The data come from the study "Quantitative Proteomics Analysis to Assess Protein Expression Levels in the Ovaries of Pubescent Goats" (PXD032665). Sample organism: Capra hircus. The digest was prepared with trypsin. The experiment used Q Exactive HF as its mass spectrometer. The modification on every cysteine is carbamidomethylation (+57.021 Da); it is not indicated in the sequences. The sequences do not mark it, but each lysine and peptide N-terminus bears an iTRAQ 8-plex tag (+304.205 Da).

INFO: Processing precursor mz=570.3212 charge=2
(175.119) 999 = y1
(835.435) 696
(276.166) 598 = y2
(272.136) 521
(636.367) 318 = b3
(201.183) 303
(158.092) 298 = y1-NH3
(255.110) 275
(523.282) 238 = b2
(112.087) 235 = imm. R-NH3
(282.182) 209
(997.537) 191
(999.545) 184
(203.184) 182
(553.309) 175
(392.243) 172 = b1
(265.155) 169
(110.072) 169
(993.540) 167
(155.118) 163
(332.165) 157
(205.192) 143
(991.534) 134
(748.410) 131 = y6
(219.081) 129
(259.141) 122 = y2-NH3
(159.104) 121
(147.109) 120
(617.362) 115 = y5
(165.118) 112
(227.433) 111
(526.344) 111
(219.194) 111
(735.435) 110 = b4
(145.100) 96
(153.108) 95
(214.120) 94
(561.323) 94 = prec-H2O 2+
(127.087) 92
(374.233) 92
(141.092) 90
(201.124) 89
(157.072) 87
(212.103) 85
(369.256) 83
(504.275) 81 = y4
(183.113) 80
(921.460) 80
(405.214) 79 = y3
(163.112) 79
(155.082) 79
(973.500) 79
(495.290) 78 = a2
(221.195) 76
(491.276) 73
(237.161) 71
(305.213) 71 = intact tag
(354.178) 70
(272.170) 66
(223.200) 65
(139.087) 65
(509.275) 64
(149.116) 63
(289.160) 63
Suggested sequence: SMLVETR
Certainty: confident, 99%
PTMs: only the fixed ones
Calculated monoisotopic mass: 1138.6323 Da
Precursor error: -3.9 ppm
Matched intensity: 36%
Bond coverage: 6 of 6
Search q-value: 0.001
Residues the ladder does not order: none